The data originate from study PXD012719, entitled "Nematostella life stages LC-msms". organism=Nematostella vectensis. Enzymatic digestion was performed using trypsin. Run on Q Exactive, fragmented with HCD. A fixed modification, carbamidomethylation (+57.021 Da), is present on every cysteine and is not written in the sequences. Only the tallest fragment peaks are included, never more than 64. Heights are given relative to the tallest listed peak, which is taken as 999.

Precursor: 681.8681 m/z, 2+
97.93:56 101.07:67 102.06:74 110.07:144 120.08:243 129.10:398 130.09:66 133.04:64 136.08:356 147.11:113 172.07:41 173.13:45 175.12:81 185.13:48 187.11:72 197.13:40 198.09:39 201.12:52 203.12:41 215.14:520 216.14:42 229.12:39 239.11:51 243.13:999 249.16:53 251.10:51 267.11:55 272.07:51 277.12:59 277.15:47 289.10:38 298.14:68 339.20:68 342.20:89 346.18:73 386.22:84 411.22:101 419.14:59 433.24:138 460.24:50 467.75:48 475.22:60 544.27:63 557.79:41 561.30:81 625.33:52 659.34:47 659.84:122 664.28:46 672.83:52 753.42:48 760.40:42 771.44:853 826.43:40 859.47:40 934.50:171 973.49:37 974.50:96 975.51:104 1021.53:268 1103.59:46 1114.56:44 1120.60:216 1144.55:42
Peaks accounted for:
- 243.13: b2
- 771.44: y7
- 215.14: a2
- 129.10: y1-H2O
- 136.08: imm(Y)
- 1021.53: y9
- 1120.60: y10
- 934.50: y8
- 433.24: y4
- 147.11: y1
- 411.22: b4-H2O
- 342.20: b3
- 386.22: y7++
- 561.30: y5
- 102.06: imm(E)
- 187.11: VS internal
- 339.20: PIQ internal
- 101.07: imm(Q)
- 130.09: y1-NH3
- 544.27: y5-NH3
- 625.33: y11++
- 201.12: EV-CO internal
- 251.10: SY internal
- 467.75: y8++
- 753.42: y7-H2O
- 1103.59: y10-NH3
- 229.12: EV internal
Rank 1: IEVSYPIQTGQK
Probability: 99%
Modified residues: none
Molecular formula: C61H99N15O20
Theoretical neutral mass: 1361.7191 Da
Precursor mass error: +1.9 ppm
Explained intensity: 69%
Bonds covered: 8 of 11
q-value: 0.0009
Source protein: Uncharacterized protein (NEMVEDRAFT_v1g198667, A7RL30)
Organism: Nematostella vectensis
Observed mass: 1361.722 Da
Residues whose order the peaks leave open: P6-I7, T9-Q11